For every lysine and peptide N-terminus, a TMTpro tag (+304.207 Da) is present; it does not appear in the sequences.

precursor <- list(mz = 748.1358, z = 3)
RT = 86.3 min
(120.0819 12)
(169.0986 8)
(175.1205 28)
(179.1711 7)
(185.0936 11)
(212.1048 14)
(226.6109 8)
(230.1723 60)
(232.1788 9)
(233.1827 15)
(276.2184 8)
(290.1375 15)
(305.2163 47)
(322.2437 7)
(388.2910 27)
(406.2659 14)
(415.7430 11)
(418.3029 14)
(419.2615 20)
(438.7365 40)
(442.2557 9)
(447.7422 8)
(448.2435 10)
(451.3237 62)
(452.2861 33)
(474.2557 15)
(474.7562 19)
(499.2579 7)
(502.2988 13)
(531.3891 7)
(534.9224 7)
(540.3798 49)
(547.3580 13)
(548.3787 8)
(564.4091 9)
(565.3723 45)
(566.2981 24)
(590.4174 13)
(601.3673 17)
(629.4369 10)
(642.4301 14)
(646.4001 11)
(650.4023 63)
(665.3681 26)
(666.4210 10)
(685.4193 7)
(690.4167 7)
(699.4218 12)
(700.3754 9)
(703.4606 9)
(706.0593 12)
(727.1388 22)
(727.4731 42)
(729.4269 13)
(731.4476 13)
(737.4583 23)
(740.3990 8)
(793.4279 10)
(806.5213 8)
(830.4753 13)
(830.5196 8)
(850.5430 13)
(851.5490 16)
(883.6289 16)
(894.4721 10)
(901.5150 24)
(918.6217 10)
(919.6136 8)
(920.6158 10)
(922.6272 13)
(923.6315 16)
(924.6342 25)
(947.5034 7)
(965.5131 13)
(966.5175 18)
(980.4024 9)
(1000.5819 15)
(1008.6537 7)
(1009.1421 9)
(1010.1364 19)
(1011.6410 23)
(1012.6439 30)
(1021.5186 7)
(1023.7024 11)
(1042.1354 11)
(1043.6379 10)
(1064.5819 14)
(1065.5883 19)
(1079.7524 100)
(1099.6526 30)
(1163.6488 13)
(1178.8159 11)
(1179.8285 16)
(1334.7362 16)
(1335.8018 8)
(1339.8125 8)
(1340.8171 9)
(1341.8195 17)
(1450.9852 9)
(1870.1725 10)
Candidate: NM[Oxidation]VQTAVVPVKK
Chance of being right: 99%
Modifications: oxidation on M2
Molecular formula: C82[13C]21H179N19[15N]6O26S
Calculated monoisotopic mass: 2241.3700 Da
Mass error: +6.9 ppm
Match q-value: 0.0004
From protein: Nuclear inhibitor of protein phosphatase 1 (Ppp1r8, Q8R3G1)
Protein's organism: Mus musculus
Order not shown by the fragments: P9-V10
Assigned peaks: y1 451.3237; y2 883.6289; y4 1079.7524; y4 2+ 540.3798; y5 1178.8159; b1 419.2615; b2 566.2981; b3 665.3681; b4 793.4279; b5 894.4721; b6 965.5131; b7 1064.5819; b8 1163.6488; b2-CH4SO 502.2988; b3-CH4SO 601.3673; b4-CH4SO 729.4269; b5-CH4SO 830.4753; b6-CH4SO 901.5150; b6-H2O 947.5034; b7-CH4SO 1000.5819; b8-CH4SO 1099.6526; internal-PVK 629.4369; intact tag 305.2163; y5 isotope 1179.8285

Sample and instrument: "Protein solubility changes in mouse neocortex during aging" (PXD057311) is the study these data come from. The sample material stems from Mus musculus. Sample details: run type: fraction series; material: neocortex; fraction: basic pH fraction 30. Protease used: trypsin. MS2 spectra: HCD, acquired on Orbitrap Exploris 480.